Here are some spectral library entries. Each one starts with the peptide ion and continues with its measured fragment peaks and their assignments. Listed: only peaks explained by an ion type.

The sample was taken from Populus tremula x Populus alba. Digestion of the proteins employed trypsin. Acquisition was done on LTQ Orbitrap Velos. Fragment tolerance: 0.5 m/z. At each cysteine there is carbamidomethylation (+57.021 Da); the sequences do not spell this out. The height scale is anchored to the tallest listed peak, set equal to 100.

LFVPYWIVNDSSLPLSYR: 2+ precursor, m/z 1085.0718
425.31 15 y3+
538.33 7 y4+
635.30 100 y5+
636.35 30 y5+ isotope
748.47 10 y6+
806.53 22 b6+
835.66 12 y7+
836.64 6 y7+ isotope
905.72 84 y15++
919.50 20 b7+
922.59 15 y8+
955.26 27 y16++
1018.64 21 b8+
1134.61 7 y10-NH3+
1151.68 50 y10+
1152.66 41 y10+ isotope
1250.77 47 y11+
1251.79 22 y11+ isotope
1334.67 9 b11+
1363.86 19 y12+
1516.80 12 b13-H2O+
1517.83 28 b13-NH3+
1518.90 7 b13-NH3+ isotope
1534.83 17 b13+
1549.87 17 y13+
1745.04 6 b15+
Match confidence: 99%